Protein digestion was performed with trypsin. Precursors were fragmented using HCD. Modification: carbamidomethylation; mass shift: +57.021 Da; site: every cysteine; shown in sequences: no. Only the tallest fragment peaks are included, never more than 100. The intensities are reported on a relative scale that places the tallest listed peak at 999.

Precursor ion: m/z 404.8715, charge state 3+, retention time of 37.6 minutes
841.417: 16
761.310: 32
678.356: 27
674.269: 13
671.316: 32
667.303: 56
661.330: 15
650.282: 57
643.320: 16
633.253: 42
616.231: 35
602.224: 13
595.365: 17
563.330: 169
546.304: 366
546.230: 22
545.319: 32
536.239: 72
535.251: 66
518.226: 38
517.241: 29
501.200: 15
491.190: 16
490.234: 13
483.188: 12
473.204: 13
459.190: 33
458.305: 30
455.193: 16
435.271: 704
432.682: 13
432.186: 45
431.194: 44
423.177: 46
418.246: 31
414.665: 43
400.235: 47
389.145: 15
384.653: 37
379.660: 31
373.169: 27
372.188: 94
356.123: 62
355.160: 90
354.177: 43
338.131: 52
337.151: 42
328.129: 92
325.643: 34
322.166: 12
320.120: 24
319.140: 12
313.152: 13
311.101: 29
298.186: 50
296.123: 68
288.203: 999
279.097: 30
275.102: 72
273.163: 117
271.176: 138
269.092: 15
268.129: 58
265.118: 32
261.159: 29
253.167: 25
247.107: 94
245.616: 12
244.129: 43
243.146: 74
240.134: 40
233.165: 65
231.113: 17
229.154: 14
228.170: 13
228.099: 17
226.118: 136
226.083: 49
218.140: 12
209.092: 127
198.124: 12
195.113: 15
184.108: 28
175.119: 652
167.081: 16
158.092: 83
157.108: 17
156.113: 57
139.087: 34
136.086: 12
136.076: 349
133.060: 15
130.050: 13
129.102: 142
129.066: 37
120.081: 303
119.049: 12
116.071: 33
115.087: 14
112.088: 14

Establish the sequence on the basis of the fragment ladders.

The precursor is at m/z 404.8715, its charge is 3+, and its neutral mass is 1211.593 Da.

y-ion series, C-terminus onward, starting at 19.018 (water plus a proton):
y1 175.119: +156.101 = R
y2 288.203: +113.084 = L/I
y3 435.271: +147.068 = F
y4 563.330: +128.059 = Q
y5 678.356: +115.026 = perhaps D
y6 841.417: +163.061 = Y
How far from the last y ion to MH+? 371.18 = residues left unassigned

Beginning at a proton (1.007), read the b ions from the N-terminus:
b2 243.146: +242.139 = possibly E + L/I, or K + N (order not shown)
b3 372.188: +129.042 = E
b4 535.251: +163.063 = Y
b5 650.282: +115.031 = perhaps D

These singly charged ions give only part of the sequence: (242.139 Da)EY(115.031 Da)QFLR. L = Leu or Ile.

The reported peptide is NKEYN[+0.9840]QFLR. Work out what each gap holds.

242.139 = NK (calculated 242.138)
115.031 = N[+0.9840] (calculated 115.027)
Whole peptide: calculated 1211.593 Da, measured 1211.593.

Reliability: high
Peak annotations: {"112.088": "immonium R-NH3", "120.081": "immonium F", "136.076": "immonium Y", "157.108": "y1-H2O+", "158.092": "y1-NH3+", "175.119": "y1+", "218.140": "y3++", "226.118": "b2-NH3+", "233.165": "int FL-CO", "243.146": "b2+", "261.159": "int FL", "268.129": "b4++", "271.176": "y2-NH3+", "279.097": "int YN[+0.9840]", "288.203": "y2+", "325.643": "b5++", "354.177": "b3-H2O+", "355.160": "b3-NH3+", "372.188": "b3+", "418.246": "y3-NH3+", "435.271": "y3+", "517.241": "b4-H2O+", "518.226": "b4-NH3+", "535.251": "b4+", "536.239": "int KEYN[+0.9840]", "545.319": "y4-H2O+", "546.304": "y4-NH3+", "563.330": "y4+", "633.253": "b5-NH3+", "650.282": "b5+", "661.330": "y5-NH3+", "678.356": "y5+", "761.310": "b6-NH3+", "841.417": "y6+"}